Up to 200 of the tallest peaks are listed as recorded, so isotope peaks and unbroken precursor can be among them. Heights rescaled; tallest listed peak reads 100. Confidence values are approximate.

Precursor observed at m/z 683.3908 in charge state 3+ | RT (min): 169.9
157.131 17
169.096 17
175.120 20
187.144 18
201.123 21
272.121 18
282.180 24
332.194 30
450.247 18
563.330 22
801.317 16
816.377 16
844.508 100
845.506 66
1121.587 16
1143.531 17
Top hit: IAASNTIGSYILPALLAGFR
Confidence: 0.60
Lower-ranked matches: none of these (0.40)
Observed mass: 2047.151 Da
Matched peaks: 157.131 = a2 | 169.096 = int(PA) | 175.120 = y1 | 282.180 = int(LPA) | 450.247 = y4 | 563.330 = y5 | 844.508 = y8 | 845.506 = y8 isotope

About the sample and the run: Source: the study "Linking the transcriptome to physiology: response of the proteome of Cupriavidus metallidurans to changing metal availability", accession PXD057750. Origin (species): Cupriavidus metallidurans CH34. Proteins were cut into peptides with trypsin. Instrument: Orbitrap Exploris 480 (fragmentation by HCD).